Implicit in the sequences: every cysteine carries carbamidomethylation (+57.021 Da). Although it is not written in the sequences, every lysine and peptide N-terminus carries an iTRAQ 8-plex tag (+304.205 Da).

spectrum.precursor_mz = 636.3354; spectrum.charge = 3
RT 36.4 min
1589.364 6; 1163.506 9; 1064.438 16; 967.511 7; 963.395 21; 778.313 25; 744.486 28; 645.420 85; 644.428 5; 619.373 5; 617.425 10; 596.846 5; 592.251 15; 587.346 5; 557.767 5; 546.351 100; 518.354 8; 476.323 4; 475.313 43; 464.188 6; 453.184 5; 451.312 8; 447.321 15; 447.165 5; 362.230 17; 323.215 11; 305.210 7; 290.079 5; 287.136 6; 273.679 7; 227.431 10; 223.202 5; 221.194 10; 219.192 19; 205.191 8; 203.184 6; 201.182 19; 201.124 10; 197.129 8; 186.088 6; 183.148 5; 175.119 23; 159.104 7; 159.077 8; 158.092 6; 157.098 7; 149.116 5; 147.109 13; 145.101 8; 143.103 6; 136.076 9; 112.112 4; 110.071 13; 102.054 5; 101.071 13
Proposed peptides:
#1 GIAVVVTGQGEQCER | 99%
PTMs: only the fixed ones
Elemental formula: C72[13C]7H135N24[15N]O27S
Theoretical neutral mass: 1905.9885 Da
Precursor error: -2.2 ppm
Intensity explained: 68%
Bond coverage: 11 of 14
Order taken from the database: G8-Q9, G10-E11, C13-E14
Peak assignments: y1+ (175.119); y3+ (464.188); y4+ (592.251); y6+ (778.313); y8+ (963.395); y9+ (1064.438); y10+ (1163.506); b1+ (362.230); b2+ (475.313); b3+ (546.351); b4+ (645.420); b5+ (744.486); y1-NH3+ (158.092); y2-NH3+ (287.136); y3-NH3+ (447.165); a2+ (447.321); a3+ (518.354); a4+ (617.425); int(TG) (159.077); int(GQ) (186.088); int(VT) (201.124); int(CE) (290.079); imm. Q (101.071); imm. E (102.054); whole tag (305.210)

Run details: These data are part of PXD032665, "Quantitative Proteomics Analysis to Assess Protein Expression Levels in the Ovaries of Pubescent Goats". The specimen is from Capra hircus. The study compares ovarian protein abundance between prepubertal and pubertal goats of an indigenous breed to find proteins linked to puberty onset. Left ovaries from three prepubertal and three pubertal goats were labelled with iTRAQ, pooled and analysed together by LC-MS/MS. Recorded for this sample: strain: Anhui white goat; material: ovary; itraq mix: prepubertal and pubertal ovaries. The protease used was trypsin. MS used: Q Exactive HF.